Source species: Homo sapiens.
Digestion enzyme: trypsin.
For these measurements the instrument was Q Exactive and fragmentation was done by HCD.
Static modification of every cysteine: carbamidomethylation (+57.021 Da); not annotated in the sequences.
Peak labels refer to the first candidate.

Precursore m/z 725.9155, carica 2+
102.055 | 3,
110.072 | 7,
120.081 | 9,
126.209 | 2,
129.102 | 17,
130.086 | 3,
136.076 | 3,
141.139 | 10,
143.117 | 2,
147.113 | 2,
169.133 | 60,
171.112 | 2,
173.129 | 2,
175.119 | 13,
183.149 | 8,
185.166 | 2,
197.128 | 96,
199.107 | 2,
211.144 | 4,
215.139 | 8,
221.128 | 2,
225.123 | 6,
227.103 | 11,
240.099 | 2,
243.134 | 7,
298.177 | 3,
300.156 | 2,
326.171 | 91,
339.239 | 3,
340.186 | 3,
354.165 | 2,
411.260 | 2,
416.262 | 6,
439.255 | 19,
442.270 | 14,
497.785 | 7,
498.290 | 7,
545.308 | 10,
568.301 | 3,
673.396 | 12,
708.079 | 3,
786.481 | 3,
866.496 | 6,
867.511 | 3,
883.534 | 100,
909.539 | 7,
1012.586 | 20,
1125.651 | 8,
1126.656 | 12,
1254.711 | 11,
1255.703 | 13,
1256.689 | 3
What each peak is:
- 175.119: y1
- 416.262: y3
- 545.308: y4
- 673.396: y5
- 786.481: y6
- 883.534: y7
- 442.270: y7++
- 1012.586: y8
- 1125.651: y9
- 1254.711: y10
- 197.128: b2
- 326.171: b3
- 439.255: b4
- 568.301: b5
- 866.496: y7-NH3
- 497.785: y8-H2O++
- 169.133: a2
- 298.177: a3
- 411.260: a4
- 183.149: internal PL-CO
- 199.107: internal EP-CO
- 211.144: internal PL
- 215.139: internal EL-CO
- 225.123: internal EL-H2O
- 227.103: internal EP
- 243.134: internal EL
- 339.239: internal PLK
- 340.186: internal LEP
- 102.055: immonium E
- 498.290: y8-H2O++ 13C
Top hit: [+26.0157]-VAELEPLKEQLR, probability 0.90
Mass error: -1.8 ppm | Share of listed intensity explained: 83% | Bond coverage: 9 of 11 | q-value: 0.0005 | Protein: Calcium-binding and coiled-coil domain-containing protein 1 (CALCOCO1, Q9P1Z2) | Taxon: Homo sapiens | Precursor neutral mass: 1449.816 Da | Stretches of unproven order: V1-A2, Q10-L11